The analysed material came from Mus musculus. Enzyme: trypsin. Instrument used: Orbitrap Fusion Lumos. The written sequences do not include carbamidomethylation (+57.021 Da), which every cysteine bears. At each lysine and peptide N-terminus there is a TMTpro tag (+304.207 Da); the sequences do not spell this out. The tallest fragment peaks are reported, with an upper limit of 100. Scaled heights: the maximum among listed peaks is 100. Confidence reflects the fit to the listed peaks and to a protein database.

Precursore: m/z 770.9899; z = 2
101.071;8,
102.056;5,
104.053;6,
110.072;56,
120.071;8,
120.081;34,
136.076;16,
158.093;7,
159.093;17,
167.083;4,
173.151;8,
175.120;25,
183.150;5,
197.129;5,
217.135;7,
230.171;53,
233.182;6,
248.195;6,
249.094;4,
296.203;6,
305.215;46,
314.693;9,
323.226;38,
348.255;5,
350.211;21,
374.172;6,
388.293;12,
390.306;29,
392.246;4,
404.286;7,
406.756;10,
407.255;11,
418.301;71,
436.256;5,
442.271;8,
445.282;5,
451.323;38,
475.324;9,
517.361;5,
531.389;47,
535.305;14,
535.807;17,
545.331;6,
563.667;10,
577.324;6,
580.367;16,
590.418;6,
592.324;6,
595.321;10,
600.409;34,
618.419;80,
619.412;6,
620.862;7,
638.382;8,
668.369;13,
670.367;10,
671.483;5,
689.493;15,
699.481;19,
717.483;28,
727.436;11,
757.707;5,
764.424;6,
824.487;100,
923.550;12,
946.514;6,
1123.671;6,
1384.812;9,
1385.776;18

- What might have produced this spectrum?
  1) LLSVPFEK (secure, 99%)

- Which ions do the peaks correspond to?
  * 824.487 = y4
* 618.419 = b3
* 418.301 = b1
* 531.389 = b2
* 305.215 = intact tag
* 451.323 = y1
* 120.081 = immonium F
* 600.409 = b3-H2O
* 390.306 = a1
* 717.483 = b4
* 699.481 = b4-H2O
* 580.367 = y2
* 689.493 = a4
* 923.550 = y5
* 727.436 = y3
* 374.172 = int. PFE
* 1123.671 = y7
* 590.418 = a3
* 102.056 = immonium E
* 197.129 = int. VP

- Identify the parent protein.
  6-phosphogluconolactonase (Pgls, Q9CQ60), residues 246 to 253.

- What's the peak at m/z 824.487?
  The ion at m/z 824.487 is y4, corresponding to the last 4 residues (PFEK), charge 1+.

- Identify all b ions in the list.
  b1, b2, b3 and b4.